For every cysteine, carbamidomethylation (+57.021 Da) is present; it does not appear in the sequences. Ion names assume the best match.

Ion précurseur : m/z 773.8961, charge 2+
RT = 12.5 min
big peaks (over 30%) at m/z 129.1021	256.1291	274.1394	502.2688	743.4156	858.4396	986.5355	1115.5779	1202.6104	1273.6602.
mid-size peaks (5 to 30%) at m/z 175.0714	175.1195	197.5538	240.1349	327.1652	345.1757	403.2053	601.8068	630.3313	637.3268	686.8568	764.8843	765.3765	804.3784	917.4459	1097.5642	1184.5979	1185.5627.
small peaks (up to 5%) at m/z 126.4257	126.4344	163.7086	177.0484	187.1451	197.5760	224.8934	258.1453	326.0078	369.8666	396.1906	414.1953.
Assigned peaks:
| m/z | ion |
|---|---|
| 175.1195 | y1 |
| 403.2053 | y3 |
| 502.2688 | y4 |
| 630.3313 | y5 |
| 743.4156 | y6 |
| 858.4396 | y7 |
| 986.5355 | y8 |
| 1115.5779 | y9 |
| 1202.6104 | y10 |
| 601.8068 | y10 2+ |
| 1273.6602 | y11 |
| 637.3268 | y11 2+ |
| 686.8568 | y12 2+ |
| 175.0714 | b2 |
| 274.1394 | b3 |
| 345.1757 | b4 |
| 804.3784 | b8 |
| 917.4459 | b9 |
| 1097.5642 | y9-H2O |
| 1184.5979 | y10-H2O |
| 256.1291 | b3-H2O |
| 327.1652 | b4-H2O |
| 414.1953 | b5-H2O |
| 764.8843 | p-H2O 2+ |
| 765.3765 | p-NH3 2+ |
| 240.1349 | int EK-H2O |
| 258.1453 | int EK |
Likeliest peptide: SSVASEKDLQVNNR 99%
Modifications: none | Theoretical neutral mass: 1545.7747 Da | Error: +1.9 ppm | Share of listed intensity explained: 89% | Cleavages seen: 11 of 13 | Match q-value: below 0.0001 | Source protein: TFIID subunit TAF5 NTD2 domain-containing protein (SMACR_04450, A0A8S8ZYJ8) | Species: Sordaria macrospora | Observed mass: 1545.778 Da | Stretches of unproven order: none

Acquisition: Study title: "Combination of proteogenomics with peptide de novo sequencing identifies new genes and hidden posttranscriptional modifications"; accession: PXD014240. Organism(s): Sordaria macrospora. Recorded for this sample: strain: R19027 (wild type); genotype: wild type; genome: PRJNA391581; material: mycelium; time: 7 days; medium: BMM liquid medium; method: trypsin digestion, pH 8. The protein sample was treated with trypsin for digestion.